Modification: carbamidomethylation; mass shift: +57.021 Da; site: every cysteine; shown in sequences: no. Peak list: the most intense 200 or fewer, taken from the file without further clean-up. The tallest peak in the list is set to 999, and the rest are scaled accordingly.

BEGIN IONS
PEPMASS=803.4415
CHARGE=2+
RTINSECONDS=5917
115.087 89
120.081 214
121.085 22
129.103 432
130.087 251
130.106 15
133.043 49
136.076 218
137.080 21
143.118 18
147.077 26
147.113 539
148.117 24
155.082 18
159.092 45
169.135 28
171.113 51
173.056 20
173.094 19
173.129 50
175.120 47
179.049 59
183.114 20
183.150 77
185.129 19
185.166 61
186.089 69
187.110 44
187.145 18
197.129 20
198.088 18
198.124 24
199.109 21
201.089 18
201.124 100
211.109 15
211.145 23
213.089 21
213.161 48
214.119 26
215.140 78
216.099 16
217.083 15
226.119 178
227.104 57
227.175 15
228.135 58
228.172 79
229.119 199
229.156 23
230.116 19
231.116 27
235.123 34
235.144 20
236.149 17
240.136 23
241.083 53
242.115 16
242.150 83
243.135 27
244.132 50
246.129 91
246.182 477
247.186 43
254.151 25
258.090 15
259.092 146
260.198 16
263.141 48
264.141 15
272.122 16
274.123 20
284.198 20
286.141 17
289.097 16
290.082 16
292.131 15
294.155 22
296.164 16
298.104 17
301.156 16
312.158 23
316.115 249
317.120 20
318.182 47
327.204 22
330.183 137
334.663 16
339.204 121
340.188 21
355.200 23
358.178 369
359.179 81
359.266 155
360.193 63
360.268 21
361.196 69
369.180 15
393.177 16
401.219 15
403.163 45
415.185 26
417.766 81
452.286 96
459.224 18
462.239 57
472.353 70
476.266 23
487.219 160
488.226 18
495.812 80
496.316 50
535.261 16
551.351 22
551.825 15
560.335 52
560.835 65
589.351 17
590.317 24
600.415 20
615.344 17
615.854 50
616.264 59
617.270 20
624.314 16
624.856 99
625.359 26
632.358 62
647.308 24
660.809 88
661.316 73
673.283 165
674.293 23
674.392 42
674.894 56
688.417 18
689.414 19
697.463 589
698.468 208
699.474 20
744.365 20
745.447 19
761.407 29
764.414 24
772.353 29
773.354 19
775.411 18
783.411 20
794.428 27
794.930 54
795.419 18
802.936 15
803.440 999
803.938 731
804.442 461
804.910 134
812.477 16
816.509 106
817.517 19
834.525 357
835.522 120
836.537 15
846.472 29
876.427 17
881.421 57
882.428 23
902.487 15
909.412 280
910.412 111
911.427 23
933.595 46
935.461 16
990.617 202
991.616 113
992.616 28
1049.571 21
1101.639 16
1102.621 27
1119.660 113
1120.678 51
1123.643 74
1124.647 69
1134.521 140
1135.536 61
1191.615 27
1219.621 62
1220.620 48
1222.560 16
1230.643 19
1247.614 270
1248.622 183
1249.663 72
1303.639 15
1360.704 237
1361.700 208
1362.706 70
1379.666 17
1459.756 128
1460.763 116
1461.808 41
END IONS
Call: (pyro)-QFVEEGVHPQIIVK - confident, 99%
Modifications: cyclisation to pyroglutamate on the N-terminus; Formula: C75H116N18O21; Calculated monoisotopic mass: 1604.8562 Da; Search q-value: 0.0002; Observed mass: 1604.868 Da
Labelled peaks: 120.081 F immonium, 121.085 F immonium M+1, 129.103 y1-H2O, 130.087 y1-NH3, 130.106 y1-H2O M+1, 147.113 y1, 148.117 y1 M+1, 185.166 IV-CO internal, 198.124 PQ-CO internal, 201.124 VE-CO internal, 211.109 VE-H2O internal, 213.161 IV internal, 226.119 PQ internal, 227.175 II internal, 228.172 y2-H2O, 229.119 VE internal, 229.156 y2-NH3, 231.116 a2, 241.083 EE-H2O internal, 242.150 QI internal, 246.182 y2, 247.186 y2 M+1, 259.092 EE internal, 286.141 EGV internal, 294.155 GVH internal, 298.104 EEG-H2O internal, 316.115 EEG internal, 317.120 EEG internal M+1, 330.183 a3, 339.204 PQI internal, 358.178 b3, 359.179 b3 M+1, 359.266 y3, 360.268 y3 M+1, 415.185 VEEG internal, 417.766 y7 2+, 452.286 PQII internal, 459.224 a4, 472.353 y4, 476.266 HPQI internal, 487.219 b4, 488.226 b4 M+1, 495.812 y9 2+, 496.316 y9 2+ M+1, 551.825 y10-NH3 2+, 560.335 y10 2+, 560.835 y10 2+ M+1, 600.415 y5, 615.854 y11-H2O 2+, 616.264 b5, 617.270 b5 M+1, 624.314 b11 2+, 624.856 y11 2+, 625.359 y11 2+ M+1, 673.283 b6, 674.293 b6 M+1, 674.392 y12 2+, 674.894 y12 2+ M+1, 697.463 y6, 698.468 y6 M+1, 699.474 y6 M+2, 744.365 a7, 772.353 b7, 773.354 b7 M+1, 794.428 p-H2O 2+, 794.930 p-NH3 2+, 803.440 p 2+, 803.938 p 2+ M+1, 804.442 p 2+ M+2, 834.525 y7, 835.522 y7 M+1, 881.421 a8, 882.428 a8 M+1, 909.412 b8, 910.412 b8 M+1, 933.595 y8, 990.617 y9, 991.616 y9 M+1, 992.616 y9 M+2, 1101.639 y10-H2O, 1102.621 y10-NH3, 1119.660 y10, 1134.521 b10, 1219.621 a11, 1220.620 a11 M+1, 1247.614 b11, 1248.622 b11 M+1, 1360.704 b12, 1361.700 b12 M+1, 1362.706 b12 M+2, 1459.756 b13, 1460.763 b13 M+1

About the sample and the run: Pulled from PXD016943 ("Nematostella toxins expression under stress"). The origin of the sample is Nematostella vectensis. The sample: material: whole polyps (3 females pooled); strain: North Carolina population; treatment: control (20 °C, normal conditions). Digestion: trypsin. Instrument used: Q Exactive. Fragmentation used: HCD.